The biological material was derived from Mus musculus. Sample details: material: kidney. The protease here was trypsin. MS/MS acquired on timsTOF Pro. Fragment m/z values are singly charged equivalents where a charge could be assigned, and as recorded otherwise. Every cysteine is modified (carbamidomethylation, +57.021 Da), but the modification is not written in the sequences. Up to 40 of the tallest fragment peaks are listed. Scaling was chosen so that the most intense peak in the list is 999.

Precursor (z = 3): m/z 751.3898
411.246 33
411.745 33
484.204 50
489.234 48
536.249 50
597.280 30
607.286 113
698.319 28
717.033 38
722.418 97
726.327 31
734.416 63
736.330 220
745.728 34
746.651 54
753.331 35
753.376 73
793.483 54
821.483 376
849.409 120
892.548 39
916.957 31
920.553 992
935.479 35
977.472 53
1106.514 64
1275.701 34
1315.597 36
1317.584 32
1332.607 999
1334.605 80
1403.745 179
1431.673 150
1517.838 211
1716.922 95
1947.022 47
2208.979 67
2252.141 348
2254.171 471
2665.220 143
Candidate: HGLISK[hydroxyisobutyryl]VVPEEQLEAETMR 90%
Mods: hydroxyisobutyrylation on K6
Elemental formula: C97H162N26O33S
Theoretical neutral mass: 2251.1518 Da
Mass error: -1.9 ppm
Share of listed intensity explained: 73%
Bond coverage: 10 of 18
Source protein: Enoyl-CoA hydratase domain-containing protein 3, mitochondrial (Echdc3, Q9D7J9)
Organism: Mus musculus
Order taken from the database: H1-K6, P9-E10, E16-T17, M18-R19
Peaks accounted for:
ion	m/z
y4	536.249
y5	607.286
y6	736.330
y7	849.409
y8	977.472
y8^2	489.234
y9	1106.514
y11	1332.607
y12	1431.673
b6	722.418
b7	821.483
b7^2	411.246
b8	920.553
b11	1275.701
b12	1403.745
b15	1716.922
b17	1947.022
y11-NH3	1315.597
prec	2252.141
internal PEEQ	484.204
internal PEEQLE	726.327
b7^2 isotope	411.745